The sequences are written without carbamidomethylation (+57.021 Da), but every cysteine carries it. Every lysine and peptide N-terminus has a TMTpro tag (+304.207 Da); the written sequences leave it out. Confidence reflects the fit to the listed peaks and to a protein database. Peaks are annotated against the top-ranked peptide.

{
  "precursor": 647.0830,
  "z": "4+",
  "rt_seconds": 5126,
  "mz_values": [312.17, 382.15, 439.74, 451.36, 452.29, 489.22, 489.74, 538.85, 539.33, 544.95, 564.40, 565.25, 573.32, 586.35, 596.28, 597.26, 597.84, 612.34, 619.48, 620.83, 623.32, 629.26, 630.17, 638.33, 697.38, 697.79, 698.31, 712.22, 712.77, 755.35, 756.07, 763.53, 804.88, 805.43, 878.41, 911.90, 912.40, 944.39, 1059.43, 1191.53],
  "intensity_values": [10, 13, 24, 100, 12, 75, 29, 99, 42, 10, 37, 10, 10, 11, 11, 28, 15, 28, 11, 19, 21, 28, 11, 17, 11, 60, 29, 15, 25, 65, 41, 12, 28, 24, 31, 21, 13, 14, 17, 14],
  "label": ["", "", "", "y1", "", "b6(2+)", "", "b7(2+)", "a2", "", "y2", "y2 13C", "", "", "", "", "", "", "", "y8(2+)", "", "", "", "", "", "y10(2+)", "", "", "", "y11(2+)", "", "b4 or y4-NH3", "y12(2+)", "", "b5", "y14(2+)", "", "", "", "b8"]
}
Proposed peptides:
- FDPVDVVDPGEDDTSELK: secure, 99%
Monoisotopic mass: 2584.3041 Da
Mass error: -0.5 ppm
Matched intensity: 56%
Backbone bonds with an ion: 8 of 17
Source protein: Phytase-like domain-containing protein (KY5_0552, A0A291Q1F8)
Residues: 305-322
Species: Streptomyces formicae
Order taken from the database: F1-V4, P9-G10, E11-E16

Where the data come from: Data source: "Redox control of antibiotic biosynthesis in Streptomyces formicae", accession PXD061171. The sample was obtained from Streptomyces formicae. Sample details: material: whole-cell biomass; medium: SFM agar; time: 5 days growth. Proteins were proteolysed with trypsin. Instrument = Orbitrap Eclipse; fragmentation = CID. Expect fragment mass errors of up to 0.5 m/z.